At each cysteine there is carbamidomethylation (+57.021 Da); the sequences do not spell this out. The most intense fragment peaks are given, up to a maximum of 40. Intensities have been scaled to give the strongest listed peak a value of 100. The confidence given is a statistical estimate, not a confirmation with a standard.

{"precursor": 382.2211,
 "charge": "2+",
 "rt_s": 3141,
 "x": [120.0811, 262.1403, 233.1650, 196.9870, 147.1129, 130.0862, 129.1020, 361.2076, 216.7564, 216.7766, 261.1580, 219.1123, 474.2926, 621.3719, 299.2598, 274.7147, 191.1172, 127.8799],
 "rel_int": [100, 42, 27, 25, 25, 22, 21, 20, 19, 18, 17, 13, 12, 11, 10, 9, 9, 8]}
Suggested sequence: AAFLVDK
Chance of being right: 0.99
Also possible: n/a
Molecular formula: C36H58N8O10
Theoretical neutral mass: 762.4276 Da
Mass error: +0.1 ppm
Bonds covered: 4 of 6
Protein: Prohibitin (PHB2, A0A229WDN9)
Order not shown by the fragments: A1-F3
What each peak is: 120.08 (F immonium), 262.14 (y2), 233.17 (internal-FL-CO), 147.11 (y1), 130.09 (y1-NH3), 129.10 (y1-H2O), 361.21 (y3), 261.16 (internal-FL), 219.11 (internal-AF), 474.29 (y4), 191.12 (internal-AF-CO)

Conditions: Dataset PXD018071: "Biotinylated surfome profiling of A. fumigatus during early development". The origin of the sample is Aspergillus fumigatus CEA10. Sample conditions: strain: CEA10; extract: SDS buffer extract. Proteolysis was carried out with trypsin. Measurements were performed with Q Exactive HF as the instrument.